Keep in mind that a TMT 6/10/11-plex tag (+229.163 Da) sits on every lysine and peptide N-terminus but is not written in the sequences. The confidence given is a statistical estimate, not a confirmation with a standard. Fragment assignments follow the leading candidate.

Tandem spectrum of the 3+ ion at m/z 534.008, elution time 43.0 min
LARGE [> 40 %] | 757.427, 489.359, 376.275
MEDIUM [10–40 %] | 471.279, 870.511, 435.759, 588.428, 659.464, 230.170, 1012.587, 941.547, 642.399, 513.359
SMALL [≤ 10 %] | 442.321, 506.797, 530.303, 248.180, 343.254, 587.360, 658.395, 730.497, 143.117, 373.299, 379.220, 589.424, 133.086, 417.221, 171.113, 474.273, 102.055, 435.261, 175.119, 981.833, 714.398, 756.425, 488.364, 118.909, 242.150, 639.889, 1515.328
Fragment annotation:
376.275	y1 +K
489.359	y2 +L
588.428	y3 +V
659.464	y4 +A
730.497	y5 +A
343.254	b1 +I
442.321	b2 +V
513.359	b3 +A
642.399	b4 +E
757.427	b5 +D
870.511	b6 +L
941.547	b7 +A
1012.587	b8 +A
143.117	internal-VA-CO
171.113	internal-VA
242.150	internal-AAV
102.055	Imm-E
230.170	whole tag
ID: IVAEDLAAVLK
Chance of being right: 90%
Calculated monoisotopic mass: 1599.0013 Da; Measured neutral mass: 1599.002 Da; Residues the ladder does not order: none

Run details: Digest: trypsin. MS/MS fragmentation: HCD.